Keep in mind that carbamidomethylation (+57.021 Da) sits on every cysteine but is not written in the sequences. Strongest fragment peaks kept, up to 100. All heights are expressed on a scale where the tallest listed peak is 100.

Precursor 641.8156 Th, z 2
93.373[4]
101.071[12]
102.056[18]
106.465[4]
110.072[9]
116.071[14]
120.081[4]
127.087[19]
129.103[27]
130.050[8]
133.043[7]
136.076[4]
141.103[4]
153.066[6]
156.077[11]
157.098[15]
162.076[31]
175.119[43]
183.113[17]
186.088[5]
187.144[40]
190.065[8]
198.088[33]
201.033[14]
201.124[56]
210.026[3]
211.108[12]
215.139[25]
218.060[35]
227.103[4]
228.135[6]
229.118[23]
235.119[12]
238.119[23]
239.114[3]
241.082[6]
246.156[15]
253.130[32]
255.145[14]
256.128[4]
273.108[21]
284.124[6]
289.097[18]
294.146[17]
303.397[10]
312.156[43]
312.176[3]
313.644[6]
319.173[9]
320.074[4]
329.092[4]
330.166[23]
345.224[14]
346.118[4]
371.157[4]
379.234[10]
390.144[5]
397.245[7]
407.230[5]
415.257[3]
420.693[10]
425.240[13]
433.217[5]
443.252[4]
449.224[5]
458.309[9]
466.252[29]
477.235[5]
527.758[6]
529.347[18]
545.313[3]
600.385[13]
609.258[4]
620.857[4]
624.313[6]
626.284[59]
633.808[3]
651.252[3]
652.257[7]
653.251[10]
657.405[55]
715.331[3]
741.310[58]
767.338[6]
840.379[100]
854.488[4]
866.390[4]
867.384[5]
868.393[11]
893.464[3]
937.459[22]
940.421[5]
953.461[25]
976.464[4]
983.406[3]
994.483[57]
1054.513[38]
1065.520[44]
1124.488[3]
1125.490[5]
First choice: EVTIVDCPGHR (firm, 99%)
Molecular formula: C53H87N17O18S | Theoretical neutral mass: 1281.6136 Da | Matched intensity: 40% | Species: Methanococcus maripaludis | Observed mass: 1281.617 Da | Stretches of unproven order: E1-V2, P8-G9
Marked peaks: 102.056 a1, 110.072 H immonium, 133.043 C(cam) immonium, 175.119 y1, 201.124 a2, 211.108 b2-H2O, 229.118 b2, 312.156 b3-H2O, 312.176 y2, 313.644 y5++, 330.166 b3, 371.157 y6++, 415.257 a4, 420.693 y7++, 425.240 b4-H2O, 443.252 b4, 449.224 y4-NH3, 466.252 y4, 477.235 y8++, 527.758 y9++, 609.258 y5-NH3, 626.284 y5, 741.310 y6, 840.379 y7, 953.461 y8, 1054.513 y9

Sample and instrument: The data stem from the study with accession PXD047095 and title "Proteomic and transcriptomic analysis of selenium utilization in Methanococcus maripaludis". The sample originates from Methanococcus maripaludis. Experimental condition: strain: JJ (DSM 2067); genome: CP026606; material: cells; medium: McSe medium. Proteins were subjected to digestion with trypsin. MS/MS on Q Exactive, fragmentation by HCD.